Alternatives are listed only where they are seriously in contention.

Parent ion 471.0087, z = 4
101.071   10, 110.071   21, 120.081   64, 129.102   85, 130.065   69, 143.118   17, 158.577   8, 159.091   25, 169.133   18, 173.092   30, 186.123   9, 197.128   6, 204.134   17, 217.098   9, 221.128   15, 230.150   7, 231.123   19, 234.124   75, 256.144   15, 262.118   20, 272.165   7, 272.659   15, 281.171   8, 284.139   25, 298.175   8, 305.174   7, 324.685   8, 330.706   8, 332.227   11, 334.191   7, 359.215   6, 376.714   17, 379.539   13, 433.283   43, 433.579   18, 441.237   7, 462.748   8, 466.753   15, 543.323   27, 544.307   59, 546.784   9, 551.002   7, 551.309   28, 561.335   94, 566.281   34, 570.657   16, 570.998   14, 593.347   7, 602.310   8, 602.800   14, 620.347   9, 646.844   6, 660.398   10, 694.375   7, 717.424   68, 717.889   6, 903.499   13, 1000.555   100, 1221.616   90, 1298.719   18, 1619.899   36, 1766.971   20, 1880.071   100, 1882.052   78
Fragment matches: 204.134 = y2 +GK | 332.227 = y3 +K | 433.283 = y4 +T | 561.335 = y5 +Q | 281.171 = y5++ | 660.398 = y6 +V | 330.706 = y6++ | 717.424 = y7 +G | 359.215 = y7++ | 903.499 = y8 +W | 1000.555 = y9 +P | 334.191 = y9+++ | 551.309 = y10++ +T | 717.889 = y13++ +HPV | 1619.899 = y15 +GK | 1766.971 = y16 +F | 262.118 = b2 +NF | 441.237 = b8++ | 1221.616 = b11 +PWG | 129.102 = y1-H2O | 186.123 = y2-H2O | 543.323 = y5-H2O | 544.307 = y5-NH3 | 272.165 = y5-H2O++ | 272.659 = y5-NH3++ | 566.281 = b5-H2O | 284.139 = b5-NH3++ | 602.310 = b11-H2O++ | 602.800 = b11-NH3++ | 234.124 = a2 | 466.753 = precursor-NH3++++ | 169.133 = int. PV-CO | 197.128 = int. PV | 230.150 = int. TK | 298.175 = int. PVT | 101.071 = immonium Q | 110.071 = immonium H | 120.081 = immonium F | 159.091 = immonium W
Candidate: NFGKHPVTPWGVQTKGK
Confidence: 99%
Also possible: n/a
Formula: C87H133N25O22
Precursor error: -0.0 ppm
Explained intensity: 68%
Backbone bonds with an ion: 12 of 16
Measured neutral mass: 1880.006 Da
Residues whose order the peaks leave open: G3-K4, H5-V7, G16-K17

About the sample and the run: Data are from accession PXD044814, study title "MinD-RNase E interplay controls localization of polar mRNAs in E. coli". The biological source of the sample is Escherichia coli. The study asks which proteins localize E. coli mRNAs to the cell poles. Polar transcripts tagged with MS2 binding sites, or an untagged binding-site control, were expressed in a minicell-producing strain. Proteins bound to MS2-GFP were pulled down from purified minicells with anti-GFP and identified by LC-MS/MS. The sample: strain: chi1488 (minicell-producing); material: minicells (cell poles); extract: anti-GFP pull-down of MS2-GFP-bound RNA, on-bead tryptic digest. Digestion: trypsin. The instrument was Q Exactive Plus. Fragments with a clear isotope pattern were recalculated as singly charged ions.